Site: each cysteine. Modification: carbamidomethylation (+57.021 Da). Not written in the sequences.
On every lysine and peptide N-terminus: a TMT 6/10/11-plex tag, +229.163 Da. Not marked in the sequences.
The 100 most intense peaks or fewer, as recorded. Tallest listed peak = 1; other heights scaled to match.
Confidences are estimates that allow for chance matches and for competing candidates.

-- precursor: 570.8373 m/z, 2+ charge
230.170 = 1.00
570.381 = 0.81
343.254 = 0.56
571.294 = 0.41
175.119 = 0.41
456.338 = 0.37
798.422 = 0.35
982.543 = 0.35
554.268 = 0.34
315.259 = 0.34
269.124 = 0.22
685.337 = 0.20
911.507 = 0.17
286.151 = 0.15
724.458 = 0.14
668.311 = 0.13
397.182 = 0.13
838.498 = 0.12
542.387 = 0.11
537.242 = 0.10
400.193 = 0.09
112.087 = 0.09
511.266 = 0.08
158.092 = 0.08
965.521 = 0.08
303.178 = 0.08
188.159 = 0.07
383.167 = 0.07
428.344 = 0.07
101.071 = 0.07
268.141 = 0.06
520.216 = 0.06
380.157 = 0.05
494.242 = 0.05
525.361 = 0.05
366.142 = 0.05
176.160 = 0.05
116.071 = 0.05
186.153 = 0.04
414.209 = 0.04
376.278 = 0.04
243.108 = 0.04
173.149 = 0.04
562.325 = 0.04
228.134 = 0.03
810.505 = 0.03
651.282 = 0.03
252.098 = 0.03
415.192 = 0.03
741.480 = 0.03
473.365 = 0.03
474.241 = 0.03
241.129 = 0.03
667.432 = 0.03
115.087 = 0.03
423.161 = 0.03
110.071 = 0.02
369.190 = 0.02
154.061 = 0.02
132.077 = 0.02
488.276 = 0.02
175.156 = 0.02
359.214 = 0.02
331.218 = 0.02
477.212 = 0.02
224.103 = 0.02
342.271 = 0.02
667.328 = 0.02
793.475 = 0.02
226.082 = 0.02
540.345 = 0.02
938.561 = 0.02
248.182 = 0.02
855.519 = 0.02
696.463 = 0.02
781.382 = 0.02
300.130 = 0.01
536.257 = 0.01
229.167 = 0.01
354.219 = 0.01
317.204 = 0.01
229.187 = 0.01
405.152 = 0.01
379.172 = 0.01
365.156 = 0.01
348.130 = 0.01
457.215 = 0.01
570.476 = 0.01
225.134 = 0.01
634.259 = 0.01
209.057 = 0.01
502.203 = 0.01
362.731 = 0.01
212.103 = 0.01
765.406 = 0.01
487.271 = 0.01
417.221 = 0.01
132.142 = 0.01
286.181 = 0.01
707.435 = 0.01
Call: LLNPGNQR - near certain
Share of listed intensity explained: 61%
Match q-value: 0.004
Species: Homo sapiens
Order not fixed by the main ion series: none
Peaks accounted for: imm(Q) = 101.071, imm(R-NH3) = 112.087, y1-NH3 = 158.092, y1 = 175.119, internal-NP = 212.103, internal-LN = 228.134, intact tag = 230.170, internal-NQ = 243.108, internal-NPG = 269.124, y5²⁺ = 286.151, internal-GNQ = 300.130, y2 = 303.178, a1 = 315.259, b1 = 343.254, internal-NPGN = 383.167, internal-PGNQ = 397.182, y3-NH3 = 400.193, y3 = 417.221, a2 = 428.344, b2 = 456.338, y4-NH3 = 457.215, y4 = 474.241, a3 = 542.387, y5-NH3 = 554.268, precursor-NH3²⁺ = 562.325, b4 = 667.432, y6-NH3 = 668.311, y6 = 685.337, a5 = 696.463, b5-NH3 = 707.435, b5 = 724.458, y7 = 798.422, a6 = 810.505, b6 = 838.498

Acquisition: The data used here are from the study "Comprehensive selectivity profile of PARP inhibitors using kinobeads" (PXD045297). Species: Homo sapiens. Lysate mix (HEK293, K-562, placenta, HepG2) incubated with kinobeads and inhibitor dose series (30 uM start, 5-fold dilution); TMT labelled, no offline fractionation, Orbitrap LC-MS/MS. Conditions of this sample: material: lysate mix of HEK293, K-562, HepG2 cells and placenta; method: kinobeads pull-down, TMT labelled. Proteins were cut into peptides with trypsin.